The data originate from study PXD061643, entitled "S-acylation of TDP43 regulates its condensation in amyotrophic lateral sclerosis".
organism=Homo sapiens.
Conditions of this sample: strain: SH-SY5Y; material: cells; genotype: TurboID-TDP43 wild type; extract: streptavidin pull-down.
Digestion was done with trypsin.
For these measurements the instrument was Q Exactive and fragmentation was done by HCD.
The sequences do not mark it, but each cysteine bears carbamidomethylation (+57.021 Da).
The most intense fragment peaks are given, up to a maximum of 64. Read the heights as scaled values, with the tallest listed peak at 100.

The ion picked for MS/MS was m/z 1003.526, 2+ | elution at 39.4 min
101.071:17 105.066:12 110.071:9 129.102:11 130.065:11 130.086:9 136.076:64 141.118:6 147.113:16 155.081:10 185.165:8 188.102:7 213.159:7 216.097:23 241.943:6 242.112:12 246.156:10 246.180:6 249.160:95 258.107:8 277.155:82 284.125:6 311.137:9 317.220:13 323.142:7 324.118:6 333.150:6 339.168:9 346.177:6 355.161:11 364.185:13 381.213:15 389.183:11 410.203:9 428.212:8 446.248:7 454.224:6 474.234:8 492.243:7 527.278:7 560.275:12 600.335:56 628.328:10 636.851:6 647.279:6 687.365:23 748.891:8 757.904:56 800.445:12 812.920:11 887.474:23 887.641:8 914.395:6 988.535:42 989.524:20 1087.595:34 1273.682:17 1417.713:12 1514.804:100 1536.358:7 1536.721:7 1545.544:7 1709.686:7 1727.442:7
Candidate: YISQPGSSVVTSLSPGEAVK (high, 99%)
Intensity explained: 75%; Bonds covered: 13 of 19; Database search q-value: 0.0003; From protein: Double-strand break repair protein MRE11 (MRE11, P49959); Location: 262-281; Species: Homo sapiens; Measured neutral mass: 2005.037 Da; Cleavage: one end was not made by the enzyme; Residues whose order the peaks leave open: Y1-I2, P5-S7, S8-V9, P15-E17
Fragment annotation:
101.071: immonium Q
129.102: y1-H2O
130.086: y1-NH3
136.076: immonium Y
147.113: y1
155.081: internal-PG
188.102: internal-SQ-CO
216.097: internal-SQ
242.112: internal-PGS
246.180: y2
249.160: a2
258.107: internal-GEA
277.155: b2
284.125: internal-PGE
317.220: y3
346.177: b3-H2O
355.161: internal-PGEA
364.185: b3
428.212: internal-PGSSV
474.234: b4-H2O
492.243: b4
527.278: internal-PGSSVV
600.335: y6
687.365: y7
748.891: y16-H2O^2
757.904: y16^2
800.445: y8
812.920: y17-H2O^2
887.474: y9
988.535: y10
1087.595: y11
1273.682: y13
1514.804: y16